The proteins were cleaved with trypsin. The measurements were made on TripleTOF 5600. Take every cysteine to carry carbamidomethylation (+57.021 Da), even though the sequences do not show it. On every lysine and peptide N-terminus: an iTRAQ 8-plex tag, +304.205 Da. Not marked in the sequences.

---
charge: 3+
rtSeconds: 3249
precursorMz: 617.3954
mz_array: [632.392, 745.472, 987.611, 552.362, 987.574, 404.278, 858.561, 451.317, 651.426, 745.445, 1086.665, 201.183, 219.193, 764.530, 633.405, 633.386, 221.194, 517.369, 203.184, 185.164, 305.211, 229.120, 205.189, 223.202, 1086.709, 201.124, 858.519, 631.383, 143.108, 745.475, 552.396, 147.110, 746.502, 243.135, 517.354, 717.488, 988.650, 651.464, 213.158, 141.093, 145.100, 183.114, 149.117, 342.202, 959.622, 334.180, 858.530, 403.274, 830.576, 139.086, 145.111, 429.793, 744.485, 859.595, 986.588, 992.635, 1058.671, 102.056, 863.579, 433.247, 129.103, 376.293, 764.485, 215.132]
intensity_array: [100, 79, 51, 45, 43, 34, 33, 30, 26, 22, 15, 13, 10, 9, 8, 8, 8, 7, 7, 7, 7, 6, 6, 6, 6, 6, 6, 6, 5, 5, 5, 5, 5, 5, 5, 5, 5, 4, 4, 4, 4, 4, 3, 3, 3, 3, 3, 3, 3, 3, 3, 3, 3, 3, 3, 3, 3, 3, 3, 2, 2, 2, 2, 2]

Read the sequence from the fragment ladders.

The precursor has m/z 617.3954 and charge 3+, which gives a neutral mass of 1849.164 Da.

y ladder, read from the C-terminal end, beginning with water plus a proton (19.018):
y1 451.317: +432.299 = K(+304.21)
y2 552.362: +101.045 = T
y3 651.426: +99.064 = V
y5 863.579: +212.153 = possibly L/I + V
y6 992.635: +129.056 = E
Taking the last y ion from MH+ leaves 857.54 = a gap, left open

Beginning at a proton (1.007), read the b ions from the N-terminus:
b1 404.278: +403.271 = V with the terminal +304.21
b2 517.369: +113.091 = L/I
b3 632.392: +115.023 = D
b4 745.475: +113.083 = L/I
b5 858.561: +113.086 = L/I
b6 987.611: +129.050 = E
b7 1086.665: +99.054 = V

The complement of y 651.426 lies 113.09 from b 1086.665: L/I

Peptide match VLDLIEVLVTK; calc. mass 1849.175 Da. The masses do not tell L from I, so that choice is not read from the ladders.

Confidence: 0.99
Ion assignments:
451.32 y1
552.36 y2
651.43 y3
764.53 y4
863.58 y5
992.64 y6
404.28 b1
517.37 b2
632.39 b3
745.48 b4
858.56 b5
987.61 b6
1086.67 b7
746.50 y4-H2O
376.29 a1
1058.67 a7
183.11 internal VT-H2O
185.16 internal VL-CO
201.12 internal VT
213.16 internal VL
229.12 internal LD
243.14 internal IE
342.20 internal LDL
102.06 imm E
305.21 cleaved tag